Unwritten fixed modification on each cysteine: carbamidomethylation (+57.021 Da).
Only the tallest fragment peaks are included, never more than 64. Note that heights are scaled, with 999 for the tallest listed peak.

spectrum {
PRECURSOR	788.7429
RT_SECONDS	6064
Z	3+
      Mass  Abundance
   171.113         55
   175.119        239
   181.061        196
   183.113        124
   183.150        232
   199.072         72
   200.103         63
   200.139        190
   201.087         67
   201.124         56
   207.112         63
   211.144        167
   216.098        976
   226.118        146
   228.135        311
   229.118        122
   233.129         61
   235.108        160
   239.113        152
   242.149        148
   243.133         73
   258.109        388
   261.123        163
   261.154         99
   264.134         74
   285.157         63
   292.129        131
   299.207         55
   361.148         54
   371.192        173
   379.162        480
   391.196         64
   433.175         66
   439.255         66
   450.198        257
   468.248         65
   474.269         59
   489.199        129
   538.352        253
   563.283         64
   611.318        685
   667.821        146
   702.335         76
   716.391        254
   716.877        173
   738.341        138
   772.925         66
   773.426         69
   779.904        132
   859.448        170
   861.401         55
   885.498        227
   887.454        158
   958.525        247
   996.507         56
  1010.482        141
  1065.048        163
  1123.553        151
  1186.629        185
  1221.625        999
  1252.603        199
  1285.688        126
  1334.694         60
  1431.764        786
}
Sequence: SQYALGAELPLPQDEVDHLIR
How sure: 99%
Modifications: none | Molecular formula: C105H166N28O34 | Calculated monoisotopic mass: 2363.2121 Da | Precursor mass error: -2.2 ppm | Intensity explained: 63% | Bond coverage: 11 of 20 | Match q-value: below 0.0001 | Species: Paracoccus denitrificans | Neutral mass: 2363.207 Da | Residues whose order the peaks leave open: S1-Q2, G6-E8, P12-Q13, D14-D17, H18-I20
Annotated peaks: internal-LG = 171.113 | y1 = 175.119 | internal-LP-CO = 183.150 | b2-NH3 = 199.072 | internal-AE = 201.087 | internal-EV-CO = 201.124 | internal-YA-CO = 207.112 | internal-LP = 211.144 | b2 = 216.098 | internal-PQ = 226.118 | internal-EV = 229.118 | internal-YA = 235.108 | internal-ALG = 242.149 | internal-EL = 243.133 | internal-GAE = 258.109 | internal-QY-CO = 264.134 | internal-QY = 292.129 | b3-H2O = 361.148 | internal-LGAE = 371.192 | b3 = 379.162 | b4-NH3 = 433.175 | b4 = 450.198 | y4 = 538.352 | b5 = 563.283 | y10 2+ = 611.318 | y12 2+ = 716.391 | y13 2+ = 772.925 | y13 2+ 13C = 773.426 | y8 = 996.507 | y10 = 1221.625 | y11 = 1334.694 | y12 = 1431.764

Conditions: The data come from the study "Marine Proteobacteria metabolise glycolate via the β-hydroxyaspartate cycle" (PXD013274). The sample was sourced from Paracoccus denitrificans PD1222. Experimental condition: strain: PD1222; material: cells; time: mid-exponential phase; extract: SDS lysate, tryptic peptides (SP3). Proteins were proteolysed with trypsin. Instrument = Q Exactive.